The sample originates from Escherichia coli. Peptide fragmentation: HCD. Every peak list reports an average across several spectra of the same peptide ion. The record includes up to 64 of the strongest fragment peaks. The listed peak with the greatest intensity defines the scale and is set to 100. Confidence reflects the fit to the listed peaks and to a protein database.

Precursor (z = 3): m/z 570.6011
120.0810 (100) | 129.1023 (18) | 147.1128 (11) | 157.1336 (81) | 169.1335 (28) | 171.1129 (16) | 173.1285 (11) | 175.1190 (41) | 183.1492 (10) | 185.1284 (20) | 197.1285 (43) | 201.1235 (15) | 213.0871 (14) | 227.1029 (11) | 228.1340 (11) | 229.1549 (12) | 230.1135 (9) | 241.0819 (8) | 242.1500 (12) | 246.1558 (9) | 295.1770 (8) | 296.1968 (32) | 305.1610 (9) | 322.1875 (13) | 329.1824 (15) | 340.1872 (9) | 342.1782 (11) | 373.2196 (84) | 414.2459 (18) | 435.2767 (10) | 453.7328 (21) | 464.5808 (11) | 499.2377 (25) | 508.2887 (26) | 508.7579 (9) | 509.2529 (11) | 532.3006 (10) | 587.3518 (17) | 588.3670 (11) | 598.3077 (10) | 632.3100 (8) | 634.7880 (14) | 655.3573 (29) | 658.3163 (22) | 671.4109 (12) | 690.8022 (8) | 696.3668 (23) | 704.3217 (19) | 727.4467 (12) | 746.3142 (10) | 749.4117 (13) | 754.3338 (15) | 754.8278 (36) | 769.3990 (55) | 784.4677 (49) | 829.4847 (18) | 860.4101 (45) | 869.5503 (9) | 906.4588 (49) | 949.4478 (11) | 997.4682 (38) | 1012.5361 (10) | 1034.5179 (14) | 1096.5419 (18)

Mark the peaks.
120.0810 [immonium F], 157.1336 [a(2)], 175.1190 [y(1)], 185.1284 [b(2)], 242.1500 [internal-LQ], 295.1770 [b(3)-H2O], 305.1610 [y(2)-NH3], 322.1875 [y(2)], 453.7328 [y(7) 2+], 508.2887 [y(4)], 508.7579 [y(8)-H2O 2+], 509.2529 [y(8)-NH3 2+], 634.7880 [y(10) 2+], 655.3573 [y(5)], 690.8022 [y(11)-NH3 2+], 754.3338 [y(12)-H2O 2+], 754.8278 [y(12)-NH3 2+], 769.3990 [y(6)], 906.4588 [y(7)], 1034.5179 [y(8)]

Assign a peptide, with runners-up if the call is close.
ALQECMQHNFSVFR
Confidence in the match: 99%